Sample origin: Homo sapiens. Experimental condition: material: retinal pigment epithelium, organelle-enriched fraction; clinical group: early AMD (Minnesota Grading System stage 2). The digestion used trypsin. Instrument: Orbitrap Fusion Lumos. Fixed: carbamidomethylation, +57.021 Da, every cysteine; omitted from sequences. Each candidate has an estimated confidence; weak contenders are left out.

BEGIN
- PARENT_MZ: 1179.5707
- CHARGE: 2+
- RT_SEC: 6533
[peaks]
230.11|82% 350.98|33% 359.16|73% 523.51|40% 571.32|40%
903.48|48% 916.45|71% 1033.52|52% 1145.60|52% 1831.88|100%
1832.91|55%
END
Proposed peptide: TQEPAPMTEDLLEEQSEVLAK
Assignment confidence: strong
Elemental formula: C100H164N24O39S
Precursor error: -1.7 ppm
Share of listed intensity explained: 50%
Bond coverage: 5 of 20
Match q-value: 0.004
Source protein: Rab3 GTPase-activating protein catalytic subunit (RAB3GAP1, Q15042)
Residues: 640-660
Organism: Homo sapiens
Observed mass: 2357.127 Da
Peptide ends: one end was not made by the enzyme
Peak annotations: y8 (903.48), y10 (1145.60), y16++ (916.45), b2 (230.11), b3 (359.16)